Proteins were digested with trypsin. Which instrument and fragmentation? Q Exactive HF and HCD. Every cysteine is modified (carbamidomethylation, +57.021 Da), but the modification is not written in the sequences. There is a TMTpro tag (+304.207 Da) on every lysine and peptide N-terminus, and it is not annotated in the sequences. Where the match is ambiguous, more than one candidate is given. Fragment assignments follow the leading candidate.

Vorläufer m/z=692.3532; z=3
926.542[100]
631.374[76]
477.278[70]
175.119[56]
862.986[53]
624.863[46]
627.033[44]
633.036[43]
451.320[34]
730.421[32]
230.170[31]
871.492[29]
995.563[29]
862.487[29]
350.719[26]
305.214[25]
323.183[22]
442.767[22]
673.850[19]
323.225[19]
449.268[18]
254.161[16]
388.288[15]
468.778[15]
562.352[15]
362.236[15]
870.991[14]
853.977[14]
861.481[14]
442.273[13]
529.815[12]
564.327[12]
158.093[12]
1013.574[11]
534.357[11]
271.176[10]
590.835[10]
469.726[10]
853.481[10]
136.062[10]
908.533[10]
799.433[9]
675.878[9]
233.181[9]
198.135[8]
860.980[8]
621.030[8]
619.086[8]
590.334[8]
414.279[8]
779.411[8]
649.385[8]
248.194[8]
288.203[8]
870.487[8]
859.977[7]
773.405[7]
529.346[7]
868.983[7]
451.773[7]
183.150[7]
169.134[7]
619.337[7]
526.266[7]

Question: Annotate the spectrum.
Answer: 175.119 y1 +R; 288.203 y2 +L; 529.346 y4 +LQ; 730.421 y6 +SN; 926.542 y8 +PV; 673.850 y11++ +PRS(+79.97); 362.236 b1 +G; 449.268 b2 +S; 562.352 b3 +L; 158.093 y1-NH3; 271.176 y2-NH3; 908.533 y8-H2O; 995.563 y9-H3PO4; 624.863 y11-H3PO4++; 631.374 b4-H3PO4; 442.767 b6-H3PO4++; 526.266 b7-H3PO4++; 534.357 a3; 305.214 tag ion

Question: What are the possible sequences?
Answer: GSLS(+79.97)PRS(+79.97)PVSNLQLR [99%]

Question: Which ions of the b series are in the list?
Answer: b1, b2 and b3.

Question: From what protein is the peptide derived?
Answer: Protein AF-10 (Mllt10, O54826), residues 685 to 699.

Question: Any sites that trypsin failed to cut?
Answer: Yes, 1; the enzyme did not cut after R6.

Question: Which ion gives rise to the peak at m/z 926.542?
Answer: What appears at m/z 926.542 is y8, namely the last 8 residues (PVSNLQLR), charge 1+.